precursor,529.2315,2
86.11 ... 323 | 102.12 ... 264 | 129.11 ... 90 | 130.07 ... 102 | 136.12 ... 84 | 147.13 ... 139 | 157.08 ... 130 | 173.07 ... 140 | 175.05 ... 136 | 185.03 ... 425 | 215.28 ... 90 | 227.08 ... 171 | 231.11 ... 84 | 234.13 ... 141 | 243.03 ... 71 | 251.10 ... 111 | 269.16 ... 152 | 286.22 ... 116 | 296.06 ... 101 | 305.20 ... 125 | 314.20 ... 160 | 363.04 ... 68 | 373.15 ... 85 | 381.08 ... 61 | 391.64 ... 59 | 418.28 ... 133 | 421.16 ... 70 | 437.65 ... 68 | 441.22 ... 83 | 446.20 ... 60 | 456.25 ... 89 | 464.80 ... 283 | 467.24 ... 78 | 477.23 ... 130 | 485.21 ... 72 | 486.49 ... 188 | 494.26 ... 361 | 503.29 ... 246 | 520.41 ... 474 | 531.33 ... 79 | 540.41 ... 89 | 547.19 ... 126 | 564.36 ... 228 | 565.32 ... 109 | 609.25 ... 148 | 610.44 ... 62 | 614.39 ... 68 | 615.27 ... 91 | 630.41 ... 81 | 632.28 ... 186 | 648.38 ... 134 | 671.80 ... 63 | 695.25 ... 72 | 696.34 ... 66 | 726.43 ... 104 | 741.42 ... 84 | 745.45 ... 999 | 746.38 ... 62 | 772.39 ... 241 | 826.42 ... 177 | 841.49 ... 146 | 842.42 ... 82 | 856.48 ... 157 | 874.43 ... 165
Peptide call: ERYDMMGR - 0.99
Modified residues: none; Formula: C42H68N14O14S2; Calculated mass: 1056.4481 Da; Matched intensity: 37%; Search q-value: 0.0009
Matched peaks: 520.41 [precursor-H2O(2+)], 494.26 [y4], 464.80 [y7(2+)], 102.12 [a1], 772.39 [y6], 564.36 [b4], 826.42 [b6], 269.16 [b2-NH3], 609.25 [y5], 175.05 [y1], 477.23 [y4-NH3], 157.08 [y1-H2O], 547.19 [b4-NH3], 305.20 [y5(2+)], 286.22 [b2], 565.32 [b4+i], 136.12 [immonium Y], 695.25 [b5], 421.16 [a3], 363.04 [y3], 610.44 [y5+i]

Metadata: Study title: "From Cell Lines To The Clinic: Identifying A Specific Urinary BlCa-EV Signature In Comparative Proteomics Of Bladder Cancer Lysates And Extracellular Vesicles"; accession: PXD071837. Sample source (organism): Homo sapiens. Proteolysis: trypsin. Instrument used: Orbitrap Eclipse. Fragmentation used: HCD. Low-resolution MS/MS; allow 0.5 m/z on fragment masses.